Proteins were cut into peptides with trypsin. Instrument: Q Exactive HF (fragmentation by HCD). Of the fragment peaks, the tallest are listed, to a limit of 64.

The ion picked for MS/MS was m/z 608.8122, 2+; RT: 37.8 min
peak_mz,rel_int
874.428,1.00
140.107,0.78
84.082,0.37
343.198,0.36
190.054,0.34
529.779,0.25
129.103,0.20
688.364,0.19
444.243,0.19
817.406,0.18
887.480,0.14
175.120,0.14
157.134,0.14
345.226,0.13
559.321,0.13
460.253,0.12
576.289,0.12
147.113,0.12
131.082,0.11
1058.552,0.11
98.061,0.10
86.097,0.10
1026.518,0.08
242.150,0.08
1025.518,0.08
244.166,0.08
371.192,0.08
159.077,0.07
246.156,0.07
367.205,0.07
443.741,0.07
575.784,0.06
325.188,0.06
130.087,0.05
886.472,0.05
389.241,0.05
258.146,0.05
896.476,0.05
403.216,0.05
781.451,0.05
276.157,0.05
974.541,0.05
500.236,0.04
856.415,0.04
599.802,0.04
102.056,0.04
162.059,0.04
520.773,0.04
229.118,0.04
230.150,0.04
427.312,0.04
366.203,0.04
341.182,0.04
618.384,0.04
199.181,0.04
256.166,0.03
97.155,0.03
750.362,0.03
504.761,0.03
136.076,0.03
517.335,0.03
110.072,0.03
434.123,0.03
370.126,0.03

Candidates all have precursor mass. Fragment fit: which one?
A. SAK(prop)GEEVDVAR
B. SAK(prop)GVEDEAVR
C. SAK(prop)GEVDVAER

Answer: A, SAK(prop)GEEVDVAR. Matched b and y ions stand at 12 for A, 8 for B and 8 for C.

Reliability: fairly confident, 90%
Peak identities: 102.056 [Imm-E] | 131.082 [a2] | 159.077 [b2] | 175.120 [y1] | 229.118 [internal EV] | 242.150 [internal K(prop)G] | 246.156 [y2] | 256.166 [internal AK(prop)] | 325.188 [b3-H2O] | 343.198 [b3] | 345.226 [y3] | 371.192 [internal K(prop)GE] | 460.253 [y4] | 500.236 [internal K(prop)GEE] | 520.773 [y9-H2O^2] | 529.779 [y9^2] | 559.321 [y5] | 688.364 [y6] | 817.406 [y7] | 856.415 [y8-H2O] | 874.428 [y8] | 1058.552 [y9]